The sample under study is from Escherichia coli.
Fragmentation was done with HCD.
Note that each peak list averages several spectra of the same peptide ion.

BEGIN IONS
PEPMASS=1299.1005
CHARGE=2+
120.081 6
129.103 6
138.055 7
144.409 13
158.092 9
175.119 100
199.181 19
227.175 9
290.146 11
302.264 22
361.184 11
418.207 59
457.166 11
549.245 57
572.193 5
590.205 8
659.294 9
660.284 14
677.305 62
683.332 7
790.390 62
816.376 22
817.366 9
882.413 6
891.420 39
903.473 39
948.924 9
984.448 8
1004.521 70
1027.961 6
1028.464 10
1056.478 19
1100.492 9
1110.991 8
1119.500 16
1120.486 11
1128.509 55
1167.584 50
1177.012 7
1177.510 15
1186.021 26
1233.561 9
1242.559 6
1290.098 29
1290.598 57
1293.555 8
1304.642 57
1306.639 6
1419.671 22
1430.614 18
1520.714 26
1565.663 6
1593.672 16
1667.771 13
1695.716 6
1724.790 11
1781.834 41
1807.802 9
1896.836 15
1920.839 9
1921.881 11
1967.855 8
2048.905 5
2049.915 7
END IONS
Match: LLN(+0.98)GSGSADGGFTDHYTLLQMGADR, probability 99%
Molecular formula: C110H169N31O40S | Explained intensity: 88% | Bond coverage: 23 of 24
Peak identities: 120.081 = immonium F, 158.092 = y1-NH3, 175.119 = y1, 199.181 = a2, 227.175 = b2, 290.146 = y2, 361.184 = y3, 418.207 = y4, 549.245 = y5, 659.294 = y6-H2O, 660.284 = y6-NH3, 677.305 = y6, 683.332 = b8-H2O, 790.390 = y7, 816.376 = b9, 817.366 = b9 isotope, 882.413 = y16-H2O++, 891.420 = y16++, 903.473 = y8, 948.924 = y17++, 984.448 = y18++, 1004.521 = y9, 1027.961 = y19++, 1028.464 = y19++ isotope, 1056.478 = y20++, 1119.500 = y22-H2O++, 1128.509 = y22++, 1167.584 = y10, 1177.012 = y23-H2O++, 1177.510 = y23-NH3++, 1186.021 = y23++, 1233.561 = y24-H2O++, 1242.559 = y24++, 1290.098 = precursor-H2O++, 1290.598 = precursor-NH3++, 1293.555 = b14, 1304.642 = y11, 1419.671 = y12, 1430.614 = b15, 1520.714 = y13, 1593.672 = b16, 1667.771 = y14, 1724.790 = y15, 1781.834 = y16, 1807.802 = b18, 1896.836 = y17